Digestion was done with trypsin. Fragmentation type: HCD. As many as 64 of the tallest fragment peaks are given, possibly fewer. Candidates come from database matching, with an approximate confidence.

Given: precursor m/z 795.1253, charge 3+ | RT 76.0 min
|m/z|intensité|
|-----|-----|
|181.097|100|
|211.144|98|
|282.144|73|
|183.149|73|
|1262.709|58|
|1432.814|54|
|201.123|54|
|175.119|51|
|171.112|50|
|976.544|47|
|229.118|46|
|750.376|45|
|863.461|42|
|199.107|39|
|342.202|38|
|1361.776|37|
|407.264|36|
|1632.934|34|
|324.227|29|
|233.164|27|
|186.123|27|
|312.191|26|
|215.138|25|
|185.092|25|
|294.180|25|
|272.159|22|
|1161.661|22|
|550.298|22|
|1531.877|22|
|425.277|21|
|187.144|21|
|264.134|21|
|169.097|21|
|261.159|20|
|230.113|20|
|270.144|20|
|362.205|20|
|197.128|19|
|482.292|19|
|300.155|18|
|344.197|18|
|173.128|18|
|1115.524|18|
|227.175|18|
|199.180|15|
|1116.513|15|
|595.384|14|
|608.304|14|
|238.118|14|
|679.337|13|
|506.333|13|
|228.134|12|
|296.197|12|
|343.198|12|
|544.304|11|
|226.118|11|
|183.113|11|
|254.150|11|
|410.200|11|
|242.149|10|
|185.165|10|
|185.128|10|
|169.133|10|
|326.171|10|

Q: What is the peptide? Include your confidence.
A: GAPTTPLITVAVTK[Carbamidomethyl]LIAEVFER
Match probability: 0.90

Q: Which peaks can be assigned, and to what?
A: 175.119 is y1+, 226.118 is b3+, 254.150 is int TVA-H2O, 270.144 is int APT, 272.159 is int TVA, 282.144 is int PTT-H2O, 294.180 is int TPL-H2O, 300.155 is int PTT, 312.191 is int TPL, 324.227 is int PLI, 410.200 is b5-H2O+, 425.277 is int TPLI, 550.298 is y4+, 595.384 is int PLITVA, 679.337 is y5+, 750.376 is y6+, 863.461 is y7+, 976.544 is y8+, 1161.661 is y9+, 1262.709 is y10+, 1361.776 is y11+, 1432.814 is y12+, 1531.877 is y13+, 1632.934 is y14+

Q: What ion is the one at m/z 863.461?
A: Peak m/z 863.461 -> y7+: the last 7 residues (IAEVFER), charge 1+.

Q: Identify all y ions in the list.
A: y1, y4, y5, y6, y7, y8, y9, y10, y11, y12, y13 and y14.

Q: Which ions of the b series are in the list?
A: b3.